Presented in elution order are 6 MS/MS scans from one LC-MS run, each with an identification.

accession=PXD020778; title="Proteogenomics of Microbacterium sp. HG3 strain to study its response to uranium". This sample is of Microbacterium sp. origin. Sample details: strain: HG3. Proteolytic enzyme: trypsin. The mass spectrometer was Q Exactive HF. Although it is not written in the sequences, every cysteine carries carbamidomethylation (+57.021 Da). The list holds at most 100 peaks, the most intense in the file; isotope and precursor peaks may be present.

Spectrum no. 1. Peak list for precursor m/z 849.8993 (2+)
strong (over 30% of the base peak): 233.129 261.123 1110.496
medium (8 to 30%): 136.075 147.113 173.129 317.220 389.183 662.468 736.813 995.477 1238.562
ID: VTPYQDTTDM[Oxidation]VDAVK
Confidence in the match: 90%
Mods: oxidation on M10; Order not fixed by the main ion series: V1-Y4, T7-D12, A13-V14
Explained peaks: 147.11 -> y1+; 317.22 -> y3+; 995.48 -> y9+; 1110.50 -> y10+; 1238.56 -> y11+; 173.13 -> a2+; 233.13 -> int. PY-CO; 261.12 -> int. PY; 389.18 -> int. PYQ; 136.08 -> imm. Y

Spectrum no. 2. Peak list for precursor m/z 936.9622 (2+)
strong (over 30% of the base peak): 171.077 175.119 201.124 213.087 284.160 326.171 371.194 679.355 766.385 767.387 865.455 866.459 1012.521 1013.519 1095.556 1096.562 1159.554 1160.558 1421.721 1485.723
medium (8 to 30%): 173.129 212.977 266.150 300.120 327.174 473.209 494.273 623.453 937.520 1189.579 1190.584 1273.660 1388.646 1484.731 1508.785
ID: LSTSPDIM[Oxidation]FVSGQTAFR
Confidence in the match: 99%
Mods: oxidation on M8; Order not fixed by the main ion series: L1-S2, T3-S4, P5-I7, G12-Q13, T14-F16
Explained peaks: 175.12 -> y1+; 494.27 -> y4+; 679.36 -> y6+; 766.39 -> y7+; 865.46 -> y8+; 1012.52 -> y9+; 1159.55 -> y10+; 1484.73 -> y13+; 201.12 -> b2+; 1095.56 -> y10-CH4SO+; 284.16 -> b3-H2O+; 371.19 -> b4-H2O+; 173.13 -> a2+; 213.09 -> int. PD; 300.12 -> int. SPD; 326.17 -> int. PDI; 473.21 -> int. PDIM[Oxidation]; 327.17 -> int. PDI 13C; 767.39 -> y7+ 13C; 866.46 -> y8+ 13C; 1013.52 -> y9+ 13C; 1096.56 -> y10-CH4SO+ 13C

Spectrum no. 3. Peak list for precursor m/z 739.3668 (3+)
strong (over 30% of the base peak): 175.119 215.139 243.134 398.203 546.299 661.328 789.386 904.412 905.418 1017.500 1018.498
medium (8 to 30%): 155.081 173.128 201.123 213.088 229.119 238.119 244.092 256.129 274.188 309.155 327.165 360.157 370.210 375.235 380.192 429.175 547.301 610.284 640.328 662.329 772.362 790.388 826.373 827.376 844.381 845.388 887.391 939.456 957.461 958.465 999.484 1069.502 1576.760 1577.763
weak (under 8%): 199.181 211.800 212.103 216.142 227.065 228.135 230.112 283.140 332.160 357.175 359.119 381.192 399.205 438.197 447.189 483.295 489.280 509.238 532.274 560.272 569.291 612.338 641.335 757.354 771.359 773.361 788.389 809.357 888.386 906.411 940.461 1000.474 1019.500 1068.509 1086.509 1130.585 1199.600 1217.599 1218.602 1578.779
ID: LEPGTAAPDFSLLDQDGNTVR
Confidence in the match: 99%
Mods: none; Order not fixed by the main ion series: L1-E2, P3-A6, P8-F10
Explained peaks: 175.12 -> y1+; 274.19 -> y2+; 375.24 -> y3+; 489.28 -> y4+; 546.30 -> y5+; 661.33 -> y6+; 789.39 -> y7+; 904.41 -> y8+; 1017.50 -> y9+; 1130.59 -> y10+; 1217.60 -> y11+; 1576.76 -> y14+; 243.13 -> b2+; 569.29 -> b6+; 640.33 -> b7+; 999.48 -> b10+; 1086.51 -> b11+; 1199.60 -> b12+; 772.36 -> y7-NH3+; 887.39 -> y8-NH3+; 1000.47 -> y9-NH3+; 1068.51 -> b11-H2O+; 215.14 -> a2+; 612.34 -> a7+; 155.08 -> int. PG; 173.13 -> int. SL-CO; 201.12 -> int. SL; 212.10 -> int. GTA-H2O; 213.09 -> int. PD; 229.12 -> int. LD; 230.11 -> int. GTA; 238.12 -> int. PGT-H2O; 244.09 -> int. DQ; 256.13 -> int. PGT; 327.17 -> int. PGTA; 357.18 -> int. LDQ; 359.12 -> int. DQD; 360.16 -> int. PDF; 398.20 -> int. PGTAA; 447.19 -> int. PDFS; 560.27 -> int. PDFSL; 216.14 -> a2+ 13C; 399.21 -> int. PGTAA 13C; 547.30 -> y5+ 13C; 641.34 -> b7+ 13C; 662.33 -> y6+ 13C; 773.36 -> y7-NH3+ 13C; 790.39 -> y7+ 13C; 905.42 -> y8+ 13C; 1018.50 -> y9+ 13C; 1019.50 -> y9+ 13C2; 1218.60 -> y11+ 13C; 1577.76 -> y14+ 13C; 1578.78 -> y14+ 13C2

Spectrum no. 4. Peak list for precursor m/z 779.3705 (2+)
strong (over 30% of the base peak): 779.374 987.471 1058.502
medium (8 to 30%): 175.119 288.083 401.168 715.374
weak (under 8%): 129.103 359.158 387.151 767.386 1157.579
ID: IDGDVAGYTFSWAR
Confidence in the match: 90%
Mods: none; Order not fixed by the main ion series: I1-D4, G7-Y8, T9-A13
Explained peaks: 175.12 -> y1+; 767.39 -> y6+; 987.47 -> y8+; 1058.50 -> y9+; 1157.58 -> y10+; 401.17 -> b4+; 779.37 -> p++; 288.08 -> int. DGD; 387.15 -> int. DGDV

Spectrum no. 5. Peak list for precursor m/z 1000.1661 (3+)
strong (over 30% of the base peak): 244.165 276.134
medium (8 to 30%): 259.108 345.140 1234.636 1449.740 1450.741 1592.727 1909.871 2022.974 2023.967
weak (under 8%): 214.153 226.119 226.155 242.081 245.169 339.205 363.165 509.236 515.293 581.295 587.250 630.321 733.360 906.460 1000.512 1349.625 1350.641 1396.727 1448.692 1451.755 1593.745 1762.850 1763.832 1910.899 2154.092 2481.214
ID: FQSEQILFSNLVNEDSQILYDRDPK
Confidence in the match: 90%
Mods: none; Order not fixed by the main ion series: F1-Q2, E4-I6, L7-V12, N13-D15, S16-I18, L19-Y20, R22-D23, P24-K25
Explained peaks: 244.17 -> y2+; 515.29 -> y4+; 630.32 -> y5+; 906.46 -> y7+; 1234.64 -> y10+; 1592.73 -> y13+; 276.13 -> b2+; 363.17 -> b3+; 733.36 -> b6+; 226.16 -> y2-H2O+; 259.11 -> b2-NH3+; 345.14 -> int. QSE; 245.17 -> y2+ 13C

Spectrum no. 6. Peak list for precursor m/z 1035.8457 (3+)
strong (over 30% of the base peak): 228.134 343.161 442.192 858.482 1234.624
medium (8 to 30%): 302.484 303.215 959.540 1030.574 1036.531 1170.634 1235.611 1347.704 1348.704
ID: GVADPTGADPLVEYEMLLGM[Oxidation]ATGQAEAVRK
Confidence in the match: 90%
Mods: oxidation on M20; Order not fixed by the main ion series: G1-A3, P5-L17, G19-M20, G23-V28, R29-K30
Explained peaks: 303.22 -> y2+; 858.48 -> y8+; 959.54 -> y9+; 1030.57 -> y10+; 1234.62 -> y12+; 1347.70 -> y13+; 228.13 -> b3+; 343.16 -> b4+; 1170.63 -> y12-CH4SO+; 442.19 -> int. PTGAD; 1348.70 -> y13+ 13C